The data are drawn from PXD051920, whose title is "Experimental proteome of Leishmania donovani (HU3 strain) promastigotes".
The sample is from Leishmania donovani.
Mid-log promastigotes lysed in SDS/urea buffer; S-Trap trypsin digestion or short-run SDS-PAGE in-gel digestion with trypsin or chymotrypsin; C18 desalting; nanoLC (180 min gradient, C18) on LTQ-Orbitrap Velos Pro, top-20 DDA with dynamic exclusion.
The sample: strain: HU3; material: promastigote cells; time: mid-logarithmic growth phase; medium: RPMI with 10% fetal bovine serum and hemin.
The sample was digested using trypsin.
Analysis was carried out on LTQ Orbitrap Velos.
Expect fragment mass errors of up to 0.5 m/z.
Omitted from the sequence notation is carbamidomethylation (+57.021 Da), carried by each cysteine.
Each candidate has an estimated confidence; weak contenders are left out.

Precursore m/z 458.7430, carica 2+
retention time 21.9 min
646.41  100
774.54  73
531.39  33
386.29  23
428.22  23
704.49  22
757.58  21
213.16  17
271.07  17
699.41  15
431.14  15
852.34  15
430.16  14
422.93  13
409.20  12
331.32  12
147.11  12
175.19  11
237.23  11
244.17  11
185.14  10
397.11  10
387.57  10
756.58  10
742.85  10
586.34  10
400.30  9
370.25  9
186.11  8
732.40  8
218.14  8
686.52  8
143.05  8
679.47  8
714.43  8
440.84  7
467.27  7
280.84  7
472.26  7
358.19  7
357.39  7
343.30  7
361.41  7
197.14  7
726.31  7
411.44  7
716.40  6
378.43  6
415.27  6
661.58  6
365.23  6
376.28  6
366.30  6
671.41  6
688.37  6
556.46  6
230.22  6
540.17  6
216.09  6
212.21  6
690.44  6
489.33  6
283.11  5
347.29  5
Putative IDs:
1. AAQDAEIAK [confident]
Modifications: none
Elemental formula: C38H65N11O15
Monoisotopic mass: 915.4662 Da
Error: +5.8 ppm
Share of listed intensity explained: 40%
Bond coverage: 6 of 8
Neutral mass: 915.471 Da
Peak assignments:
* 143.05 = b2+
* 147.11 = y1+
* 218.14 = y2+
* 271.07 = b3+
* 331.32 = y3+
* 386.29 = b4+
* 531.39 = y5+
* 586.34 = b6+
* 646.41 = y6+
* 671.41 = a7+
* 699.41 = b7+
* 774.54 = y7+